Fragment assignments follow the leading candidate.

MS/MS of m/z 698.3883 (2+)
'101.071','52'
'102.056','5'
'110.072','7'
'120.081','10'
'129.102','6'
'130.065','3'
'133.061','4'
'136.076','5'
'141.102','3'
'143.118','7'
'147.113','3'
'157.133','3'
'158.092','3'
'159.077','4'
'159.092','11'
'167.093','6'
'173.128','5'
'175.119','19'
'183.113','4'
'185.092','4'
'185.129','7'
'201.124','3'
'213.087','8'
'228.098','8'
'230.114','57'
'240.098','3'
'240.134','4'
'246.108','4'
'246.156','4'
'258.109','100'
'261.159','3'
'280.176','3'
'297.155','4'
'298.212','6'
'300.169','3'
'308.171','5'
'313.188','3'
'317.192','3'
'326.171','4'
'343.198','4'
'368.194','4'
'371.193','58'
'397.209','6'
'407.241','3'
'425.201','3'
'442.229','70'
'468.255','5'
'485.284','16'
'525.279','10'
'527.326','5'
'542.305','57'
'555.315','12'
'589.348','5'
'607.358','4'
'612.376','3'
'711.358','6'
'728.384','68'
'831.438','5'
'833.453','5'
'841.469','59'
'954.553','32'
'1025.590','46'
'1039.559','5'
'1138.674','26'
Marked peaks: 101.07 a1, 102.06 immonium E, 157.13 IA-CO internal, 158.09 y1-NH3, 159.09 immonium W, 175.12 y1, 185.13 IA internal, 230.11 a2, 240.10 b2-H2O, 240.13 PAA internal, 246.16 y2, 258.11 b2, 297.16 GPAA internal, 298.21 IAI internal, 300.17 y3-NH3, 317.19 y3, 343.20 a3, 371.19 b3, 442.23 b4, 468.26 y5-NH3, 485.28 y5, 525.28 y6-NH3, 542.31 y6, 555.32 b5, 711.36 y7-NH3, 728.38 y7, 841.47 y8, 954.55 y9, 1025.59 y10, 1138.67 y11
Top hit: [+57.0215]-AEIAILWGPAAAR (confidence 0.70)
Observed mass: 1394.762 Da

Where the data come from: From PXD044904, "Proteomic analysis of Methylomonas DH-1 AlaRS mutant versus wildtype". In terms of species, the sample is from Methylomonas sp. The sample: strain: DH-1; material: cells; medium: nitrate mineral salts medium with 20% methane. Enzymatic digestion was performed using trypsin. Tandem mass spectra were obtained on Q Exactive Plus by means of HCD fragmentation.